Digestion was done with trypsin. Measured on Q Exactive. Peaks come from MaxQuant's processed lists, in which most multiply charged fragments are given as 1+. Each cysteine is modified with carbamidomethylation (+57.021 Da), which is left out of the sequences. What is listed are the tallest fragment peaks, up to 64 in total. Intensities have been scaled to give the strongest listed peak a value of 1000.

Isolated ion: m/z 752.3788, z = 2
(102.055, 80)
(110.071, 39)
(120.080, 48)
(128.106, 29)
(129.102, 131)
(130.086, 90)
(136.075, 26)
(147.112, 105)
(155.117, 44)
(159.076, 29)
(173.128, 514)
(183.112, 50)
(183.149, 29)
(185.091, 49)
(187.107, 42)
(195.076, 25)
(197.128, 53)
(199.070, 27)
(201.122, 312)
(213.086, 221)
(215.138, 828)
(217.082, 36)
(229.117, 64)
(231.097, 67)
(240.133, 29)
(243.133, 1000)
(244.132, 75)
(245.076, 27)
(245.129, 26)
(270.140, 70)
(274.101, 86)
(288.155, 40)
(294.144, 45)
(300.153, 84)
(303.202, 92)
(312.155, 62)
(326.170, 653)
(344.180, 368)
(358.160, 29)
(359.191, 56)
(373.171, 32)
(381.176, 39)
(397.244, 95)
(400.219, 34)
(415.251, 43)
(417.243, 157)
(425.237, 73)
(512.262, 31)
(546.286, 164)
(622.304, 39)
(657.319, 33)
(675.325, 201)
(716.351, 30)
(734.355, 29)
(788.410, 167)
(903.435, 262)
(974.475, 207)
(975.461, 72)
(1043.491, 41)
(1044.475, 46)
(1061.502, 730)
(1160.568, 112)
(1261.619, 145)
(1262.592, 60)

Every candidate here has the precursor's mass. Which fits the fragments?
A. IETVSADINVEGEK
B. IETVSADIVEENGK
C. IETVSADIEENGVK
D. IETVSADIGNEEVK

C - IETVSADIEENGVK. Ion matches (b and y): 11 for A, 11 for B, 13 for C and 11 for D.

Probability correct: 99%
Peaks accounted for: 102.055 immonium E, 129.102 y1-H2O, 130.086 y1-NH3, 147.112 y1, 159.076 int SA, 173.128 int TV-CO, 183.112 int TV-H2O, 187.107 int VS, 201.122 int TV, 213.086 int ET-H2O, 215.138 a2, 229.117 int DI, 231.097 int ET, 243.133 b2, 274.101 int SAD, 288.155 int TVS, 300.153 int ADI, 303.202 y3, 326.170 b3-H2O, 344.180 b3, 358.160 int DIE, 359.191 int TVSA, 373.171 int VSAD, 400.219 y4-NH3, 417.243 y4, 425.237 b4-H2O, 546.286 y5, 622.304 y12-H2O++, 657.319 y6-H2O, 675.325 y6, 788.410 y7, 903.435 y8, 974.475 y9, 1043.491 y10-H2O, 1044.475 y10-NH3, 1061.502 y10, 1160.568 y11, 1261.619 y12